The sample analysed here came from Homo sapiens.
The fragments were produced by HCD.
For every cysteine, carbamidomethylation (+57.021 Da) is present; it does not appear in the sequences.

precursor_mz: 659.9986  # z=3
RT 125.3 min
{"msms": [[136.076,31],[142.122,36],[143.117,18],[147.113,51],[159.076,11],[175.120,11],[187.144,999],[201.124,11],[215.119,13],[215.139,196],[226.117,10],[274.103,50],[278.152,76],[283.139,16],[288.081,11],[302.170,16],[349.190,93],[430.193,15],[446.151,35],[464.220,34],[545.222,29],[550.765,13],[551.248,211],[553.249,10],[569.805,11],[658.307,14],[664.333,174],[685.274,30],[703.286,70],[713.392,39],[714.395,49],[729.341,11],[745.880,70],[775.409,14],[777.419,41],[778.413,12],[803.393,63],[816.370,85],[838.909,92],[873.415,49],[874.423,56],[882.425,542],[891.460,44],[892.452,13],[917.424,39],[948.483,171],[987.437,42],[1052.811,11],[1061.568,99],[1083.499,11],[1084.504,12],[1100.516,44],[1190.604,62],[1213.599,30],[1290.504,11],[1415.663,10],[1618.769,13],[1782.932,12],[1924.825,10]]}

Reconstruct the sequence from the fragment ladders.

The precursor's neutral mass is 1976.974 Da, given m/z 659.9986 and charge 3+.

The y ions, taken from the C-terminus, build up from water plus a proton (19.018):
y1 147.113: +128.095 = K
y2 278.152: +131.039 = M
y3 349.190: +71.038 = A
y4 464.220: +115.030 = D
y5 551.248: +87.028 = S
y6 664.333: +113.085 = L/I
y7 777.419: +113.086 = L/I
y8 891.460: +114.041 = N
y9 948.483: +57.023 = G
y10 1061.568: +113.085 = L/I
y11 1190.604: +129.036 = E
Final y -> MH+: 787.38 = a stretch that the mass alone does not identify

b series (read from the N-terminus; start 1.007, a proton):
b2 215.139: +214.132 = a gap that could be L/I + T
b3 302.170: +87.031 = S
b ion 917.424: +615.254 = a stretch that the mass alone does not identify

The complement of y 1190.604 lies 486.21 from b 302.170: a stretch that the mass alone does not identify

Combined: [214.132 Da]S[486.21 Da]ELGNLLSDAMK. These steps give only the mass of each gap. Leu and Ile weigh the same, so both are written L.

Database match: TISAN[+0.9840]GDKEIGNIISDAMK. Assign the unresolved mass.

The gap of 214.132 is TI, calculated 214.132.
The gap of 486.21 is AN[+0.9840]GDK, calculated 486.207.
Total: 1976.972 Da calculated, 1976.974 Da from the precursor.

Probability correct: 0.99
Assignments:
187.144  a2
882.425  y17++
551.248  y5
215.139  b2
664.333  y6
948.483  y9
1061.568  y10
349.190  y3
838.909  y16++
278.152  y2
745.880  y14++
803.393  y15++
1190.604  y11
147.113  y1
274.103  int(SAN[+0.9840])
873.415  y17-H2O++
891.460  y8
777.419  y7
917.424  b9
464.220  y4
302.170  b3
430.193  int(GDKE)
201.124  int(IS)
288.081  int(N[+0.9840]GD)
159.076  int(SA)